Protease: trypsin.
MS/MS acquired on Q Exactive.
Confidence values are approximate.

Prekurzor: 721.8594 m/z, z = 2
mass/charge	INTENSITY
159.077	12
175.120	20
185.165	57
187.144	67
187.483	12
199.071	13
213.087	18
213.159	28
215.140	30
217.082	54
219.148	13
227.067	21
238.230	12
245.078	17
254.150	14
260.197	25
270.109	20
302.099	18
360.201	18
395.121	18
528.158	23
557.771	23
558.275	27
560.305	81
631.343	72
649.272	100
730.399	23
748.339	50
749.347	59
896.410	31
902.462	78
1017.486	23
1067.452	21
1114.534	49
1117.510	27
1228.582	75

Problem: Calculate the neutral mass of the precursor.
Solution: 1441.704 Da, found by subtracting 1.00728 from the m/z and multiplying the difference by 2.

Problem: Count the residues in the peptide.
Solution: Length: 15 residues.

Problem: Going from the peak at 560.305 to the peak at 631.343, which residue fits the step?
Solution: Taking the difference yields 71.038, in agreement with alanine (A), residue mass 71.037.

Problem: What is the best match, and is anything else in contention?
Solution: ITGGPDGDVAGNELK - 0.95

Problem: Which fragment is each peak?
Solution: int(TG) = 159.077, a2 = 187.144, int(PD) = 213.087, b2 = 215.140, b3-H2O = 254.150, y2 = 260.197, int(GPD) = 270.109, y11++ = 557.771, y11++ isotope = 558.275, y5 = 560.305, y6 = 631.343, y7 = 730.399, y9 = 902.462, y10 = 1017.486, y11 = 1114.534, y13 = 1228.582

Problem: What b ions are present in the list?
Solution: b2.

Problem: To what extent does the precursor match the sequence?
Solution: The expected m/z is 721.8597, making the error -0.4 ppm.

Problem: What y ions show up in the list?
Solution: y2, y5, y6, y7, y9, y10, y11 and y13.

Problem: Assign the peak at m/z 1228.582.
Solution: You are looking at y13 at m/z 1228.582, which corresponds to the last 13 residues (GGPDGDVAGNELK), charge 1+.